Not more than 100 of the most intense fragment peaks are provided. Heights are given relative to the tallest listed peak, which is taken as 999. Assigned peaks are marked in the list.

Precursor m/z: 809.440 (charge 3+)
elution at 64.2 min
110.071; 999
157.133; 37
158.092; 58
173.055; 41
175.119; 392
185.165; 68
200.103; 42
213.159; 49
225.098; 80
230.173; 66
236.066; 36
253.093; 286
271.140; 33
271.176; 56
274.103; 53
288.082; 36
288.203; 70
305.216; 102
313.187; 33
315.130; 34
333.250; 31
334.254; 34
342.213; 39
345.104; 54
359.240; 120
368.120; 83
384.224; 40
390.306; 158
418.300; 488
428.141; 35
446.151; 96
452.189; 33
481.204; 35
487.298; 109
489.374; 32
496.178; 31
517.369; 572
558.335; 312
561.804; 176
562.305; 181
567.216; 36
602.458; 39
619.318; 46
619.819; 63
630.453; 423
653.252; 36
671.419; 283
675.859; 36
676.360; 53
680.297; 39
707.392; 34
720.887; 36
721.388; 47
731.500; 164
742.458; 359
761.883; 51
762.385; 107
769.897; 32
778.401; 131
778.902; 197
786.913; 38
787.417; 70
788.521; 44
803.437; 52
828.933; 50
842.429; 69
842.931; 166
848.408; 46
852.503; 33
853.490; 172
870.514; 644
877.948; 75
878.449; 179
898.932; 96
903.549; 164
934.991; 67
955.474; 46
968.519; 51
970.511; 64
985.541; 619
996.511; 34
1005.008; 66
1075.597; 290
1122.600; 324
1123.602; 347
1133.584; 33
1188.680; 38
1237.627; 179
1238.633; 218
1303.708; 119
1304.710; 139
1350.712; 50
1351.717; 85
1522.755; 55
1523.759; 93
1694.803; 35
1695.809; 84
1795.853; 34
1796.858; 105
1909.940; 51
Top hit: unidentified
Measured neutral mass: 2425.298 Da

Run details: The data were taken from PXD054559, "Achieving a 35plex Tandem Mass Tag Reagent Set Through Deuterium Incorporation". The sample analysed here came from Homo sapiens. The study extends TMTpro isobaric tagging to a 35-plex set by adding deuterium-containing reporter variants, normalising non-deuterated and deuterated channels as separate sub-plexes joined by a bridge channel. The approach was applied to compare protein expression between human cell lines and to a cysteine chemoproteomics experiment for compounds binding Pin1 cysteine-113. The sample: material: cells. Proteins were digested with trypsin. Precursors were fragmented using HCD.